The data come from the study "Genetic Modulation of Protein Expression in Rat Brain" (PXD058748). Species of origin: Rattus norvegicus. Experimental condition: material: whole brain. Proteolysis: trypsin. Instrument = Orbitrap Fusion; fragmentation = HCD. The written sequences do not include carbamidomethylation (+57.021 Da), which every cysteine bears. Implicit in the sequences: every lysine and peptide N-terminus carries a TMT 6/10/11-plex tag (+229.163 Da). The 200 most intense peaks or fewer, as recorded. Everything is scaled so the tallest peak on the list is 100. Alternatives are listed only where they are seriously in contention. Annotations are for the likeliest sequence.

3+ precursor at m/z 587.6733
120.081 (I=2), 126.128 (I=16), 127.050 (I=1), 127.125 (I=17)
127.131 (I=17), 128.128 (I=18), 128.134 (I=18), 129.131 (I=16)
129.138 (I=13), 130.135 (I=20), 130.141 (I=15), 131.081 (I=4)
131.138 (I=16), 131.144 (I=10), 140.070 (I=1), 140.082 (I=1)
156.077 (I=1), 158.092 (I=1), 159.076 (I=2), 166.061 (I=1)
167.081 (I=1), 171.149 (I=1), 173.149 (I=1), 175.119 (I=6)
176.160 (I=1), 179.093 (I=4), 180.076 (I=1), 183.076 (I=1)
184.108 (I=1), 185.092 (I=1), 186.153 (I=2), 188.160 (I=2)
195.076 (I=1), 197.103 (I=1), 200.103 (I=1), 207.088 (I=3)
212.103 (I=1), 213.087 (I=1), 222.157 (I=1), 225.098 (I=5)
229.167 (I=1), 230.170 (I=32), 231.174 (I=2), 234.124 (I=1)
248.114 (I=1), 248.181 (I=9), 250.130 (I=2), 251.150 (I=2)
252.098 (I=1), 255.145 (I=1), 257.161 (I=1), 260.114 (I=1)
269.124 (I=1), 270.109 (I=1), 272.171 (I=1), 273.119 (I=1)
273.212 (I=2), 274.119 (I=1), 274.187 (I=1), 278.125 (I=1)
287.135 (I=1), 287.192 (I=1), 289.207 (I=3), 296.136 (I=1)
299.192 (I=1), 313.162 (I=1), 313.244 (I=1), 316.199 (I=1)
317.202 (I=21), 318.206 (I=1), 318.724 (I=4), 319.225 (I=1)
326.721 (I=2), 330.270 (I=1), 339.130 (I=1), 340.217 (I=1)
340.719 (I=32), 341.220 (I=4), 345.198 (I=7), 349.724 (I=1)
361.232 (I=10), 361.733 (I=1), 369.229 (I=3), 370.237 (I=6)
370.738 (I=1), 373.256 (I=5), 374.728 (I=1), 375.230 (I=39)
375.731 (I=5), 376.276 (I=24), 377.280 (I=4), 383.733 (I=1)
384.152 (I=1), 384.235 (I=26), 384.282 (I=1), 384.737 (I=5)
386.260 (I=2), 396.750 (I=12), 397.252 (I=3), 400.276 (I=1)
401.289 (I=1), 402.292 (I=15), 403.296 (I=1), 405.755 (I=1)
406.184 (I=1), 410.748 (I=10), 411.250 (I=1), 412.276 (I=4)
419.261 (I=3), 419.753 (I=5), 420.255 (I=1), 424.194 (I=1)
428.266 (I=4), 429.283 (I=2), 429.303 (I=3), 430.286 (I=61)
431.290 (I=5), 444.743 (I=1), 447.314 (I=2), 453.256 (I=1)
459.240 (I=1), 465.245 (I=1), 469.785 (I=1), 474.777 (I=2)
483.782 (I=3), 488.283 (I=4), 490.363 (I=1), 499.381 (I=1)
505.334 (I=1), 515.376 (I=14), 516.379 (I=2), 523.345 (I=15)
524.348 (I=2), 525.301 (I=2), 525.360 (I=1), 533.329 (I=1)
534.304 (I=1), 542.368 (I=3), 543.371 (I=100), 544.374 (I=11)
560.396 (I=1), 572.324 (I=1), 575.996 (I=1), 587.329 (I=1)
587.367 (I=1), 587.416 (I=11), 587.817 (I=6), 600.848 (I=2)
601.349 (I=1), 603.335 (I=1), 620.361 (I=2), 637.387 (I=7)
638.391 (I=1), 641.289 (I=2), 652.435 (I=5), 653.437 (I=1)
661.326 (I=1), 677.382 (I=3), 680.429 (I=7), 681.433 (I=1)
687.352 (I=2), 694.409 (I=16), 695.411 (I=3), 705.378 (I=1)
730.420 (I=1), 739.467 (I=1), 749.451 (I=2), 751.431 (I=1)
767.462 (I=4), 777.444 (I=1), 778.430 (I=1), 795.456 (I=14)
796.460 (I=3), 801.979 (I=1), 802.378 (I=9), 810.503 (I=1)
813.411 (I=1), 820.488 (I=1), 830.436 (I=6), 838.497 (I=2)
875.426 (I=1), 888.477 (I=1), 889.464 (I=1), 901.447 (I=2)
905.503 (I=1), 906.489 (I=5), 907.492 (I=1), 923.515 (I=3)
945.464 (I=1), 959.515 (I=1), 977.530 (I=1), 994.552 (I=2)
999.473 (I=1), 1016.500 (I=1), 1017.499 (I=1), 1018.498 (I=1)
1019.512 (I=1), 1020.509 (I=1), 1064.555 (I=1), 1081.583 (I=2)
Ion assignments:
- y1 +K, 376.28
- y2 +F, 523.35
- y3 +N, 637.39
- y4 +G, 694.41
- y5 +T, 795.46
- y6 +Q, 923.52
- y7 +A, 994.55
- y8 +S, 1081.58
- b1 +S, 317.20
- b2 +I, 430.29
- b3 +I, 543.37
- b4 +H, 680.43
- b4++, 340.72
- b5 +S, 767.46
- b5++, 384.24
- b6 +A, 838.50
- b6++, 419.75
- b7++ +Q, 483.78
- b8++ +T, 534.30
- y2-H2O, 505.33
- y3-NH3, 620.36
- y4-NH3, 677.38
- y5-H2O, 777.44
- y5-NH3, 778.43
- y6-H2O, 905.50
- y6-NH3, 906.49
- y6-H2O++, 453.26
- y7-NH3, 977.53
- y8-NH3, 1064.56
- b2-H2O, 412.28
- b3-H2O, 525.36
- b5-H2O, 749.45
- b5-H2O++, 375.23
- b6-H2O, 820.49
- b6-H2O++, 410.75
- b7-H2O++, 474.78
- b8-H2O++, 525.30
- a1, 289.21
- a2, 402.29
- a3, 515.38
- a4, 652.44
- a5, 739.47
- a6, 810.50
- SA-CO internal, 131.08
- SA internal, 159.08
- HS-CO internal, 197.10
- AQ internal, 200.10
- HS-H2O internal, 207.09
- HS internal, 225.10
- IH internal, 251.15
- SAQ-H2O internal, 269.12
- TGN internal, 273.12
- HSA-H2O internal, 278.13
- SAQ internal, 287.14
- HSA internal, 296.14
- HSAQ internal, 424.19
- immonium F, 120.08
- whole tag, 230.17
- tag reporter, 126.13
- tag reporter, 127.13
- tag reporter, 127.13
- tag reporter, 128.13
- tag reporter, 128.13
- tag reporter, 129.13
- tag reporter, 129.14
- tag reporter, 130.14
- tag reporter, 130.14
- tag reporter, 131.14
- tag reporter, 131.14
- whole tag 13C, 231.17
- b1 13C, 318.21
- b4++ 13C, 341.22
- b5-H2O++ 13C, 375.73
- y1 13C, 377.28
- b5++ 13C, 384.74
- a2 13C, 403.30
- b6-H2O++ 13C, 411.25
- b6++ 13C, 420.26
- b2 13C, 431.29
- a3 13C, 516.38
- y2 13C, 524.35
- b3 13C, 544.37
- y3 13C, 638.39
- a4 13C, 653.44
- b4 13C, 681.43
- y4 13C, 695.41
- y5 13C, 796.46
- y6-NH3 13C, 907.49
Suggested sequence: SIIHSAQTGNFK
Assignment confidence: 99%
Formula: C73[13C]8H131N19[15N]2O22 | Theoretical neutral mass: 1759.9987 Da | Precursor mass error: -0.3 ppm | Source protein: ATP synthase F(0) complex subunit g, mitochondrial (Atp5mg, Q6PDU7) | Precursor neutral mass: 1759.998 Da